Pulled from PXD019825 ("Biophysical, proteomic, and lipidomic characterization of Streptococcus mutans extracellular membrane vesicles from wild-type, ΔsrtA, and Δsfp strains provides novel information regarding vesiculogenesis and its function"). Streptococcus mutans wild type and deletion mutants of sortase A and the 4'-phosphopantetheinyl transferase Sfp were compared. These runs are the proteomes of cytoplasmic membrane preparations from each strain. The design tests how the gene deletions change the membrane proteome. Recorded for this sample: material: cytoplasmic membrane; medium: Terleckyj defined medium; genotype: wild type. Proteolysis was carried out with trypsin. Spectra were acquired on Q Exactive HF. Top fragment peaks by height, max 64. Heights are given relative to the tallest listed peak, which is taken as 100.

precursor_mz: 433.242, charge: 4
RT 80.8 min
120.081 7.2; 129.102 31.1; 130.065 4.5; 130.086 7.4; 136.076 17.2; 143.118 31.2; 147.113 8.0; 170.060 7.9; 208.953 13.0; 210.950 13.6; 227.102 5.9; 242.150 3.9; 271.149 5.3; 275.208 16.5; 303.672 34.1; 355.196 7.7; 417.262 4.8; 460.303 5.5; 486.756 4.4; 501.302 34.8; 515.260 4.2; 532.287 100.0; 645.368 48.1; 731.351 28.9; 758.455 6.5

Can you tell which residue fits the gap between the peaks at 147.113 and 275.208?
Gap 128.095: lysine (K), residue mass 128.095.

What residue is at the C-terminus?
Lysine, written K.

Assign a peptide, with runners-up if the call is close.
  RFLDLLAGIDDPEKK - near certain, 99%

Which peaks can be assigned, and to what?
120.081: immonium F, 129.102: y1-H2O, 130.086: y1-NH3, 147.113: y1, 227.102: int PE, 242.150: y4-H2O 2+, 275.208: y2, 355.196: int PEK, 417.262: b3, 486.756: y9 2+, 501.302: y4, 515.260: b4-NH3, 532.287: b4, 645.368: b5, 731.351: y6, 758.455: b6

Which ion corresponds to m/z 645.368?
It is b5 at m/z 645.368: the first 5 residues (RFLDL), charge 1+.

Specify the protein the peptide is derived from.
GMP synthase [glutamine-hydrolyzing] (guaA, Q8DU81), residues 288 to 302.